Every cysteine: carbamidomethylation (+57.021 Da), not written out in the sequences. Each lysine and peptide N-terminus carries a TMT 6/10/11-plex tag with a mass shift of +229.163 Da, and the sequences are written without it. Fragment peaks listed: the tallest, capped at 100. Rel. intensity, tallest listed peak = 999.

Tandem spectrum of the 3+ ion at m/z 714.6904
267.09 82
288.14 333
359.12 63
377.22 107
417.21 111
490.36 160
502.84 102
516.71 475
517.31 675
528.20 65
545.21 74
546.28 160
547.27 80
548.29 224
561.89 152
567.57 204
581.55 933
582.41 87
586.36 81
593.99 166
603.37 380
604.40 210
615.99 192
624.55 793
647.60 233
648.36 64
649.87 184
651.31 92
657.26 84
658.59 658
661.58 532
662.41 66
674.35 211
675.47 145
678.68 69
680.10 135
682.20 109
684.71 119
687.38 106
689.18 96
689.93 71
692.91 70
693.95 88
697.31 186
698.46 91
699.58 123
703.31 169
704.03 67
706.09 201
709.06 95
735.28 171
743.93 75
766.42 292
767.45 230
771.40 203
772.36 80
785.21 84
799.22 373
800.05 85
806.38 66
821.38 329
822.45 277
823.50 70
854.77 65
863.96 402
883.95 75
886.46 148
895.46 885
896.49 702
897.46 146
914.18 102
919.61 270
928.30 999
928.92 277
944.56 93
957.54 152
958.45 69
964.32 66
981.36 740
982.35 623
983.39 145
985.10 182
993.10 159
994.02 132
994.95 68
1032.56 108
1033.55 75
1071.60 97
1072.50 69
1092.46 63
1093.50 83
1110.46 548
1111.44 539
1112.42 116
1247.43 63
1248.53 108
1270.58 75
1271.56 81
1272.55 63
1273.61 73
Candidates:
#1 FLIYEHECFQEELR - very high, 99%
Precursor mass error: +1.8 ppm
Intensity explained: 43%
Backbone bonds with an ion: 12 of 13
Organism: Homo sapiens
Order taken from the database: L13-R14
Explained peaks: 288.14 (y2); 417.21 (y3); 546.28 (y4); 674.35 (y5); 821.38 (y6); 981.36 (y7); 1110.46 (y8); 1247.43 (y9); 624.55 (y9++); 377.22 (b1); 490.36 (b2); 603.37 (b3); 766.42 (b4); 895.46 (b5); 1032.56 (b6); 516.71 (b6++); 581.55 (b7++); 661.58 (b8++); 735.28 (b9++); 799.22 (b10++); 928.30 (b12++); 528.20 (y4-H2O); 657.26 (y5-NH3); 1092.46 (y8-H2O); 1033.55 (b6 iso1)

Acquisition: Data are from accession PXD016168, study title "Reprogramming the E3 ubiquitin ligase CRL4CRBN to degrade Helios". Material from Homo sapiens was analysed. Recorded for this sample: run type: fraction series; strain: Jurkat; material: cells; health: T-cell acute lymphoblastic leukemia cell line; time: 4 hours; tmt channels: vehicle (DMSO) x3, ALV1 1 µM, ALV2 1 µM; fraction: 6. The sample was digested using trypsin. Setup: Orbitrap Fusion Lumos, CID. Fragment m/z values are accurate only to about 0.5.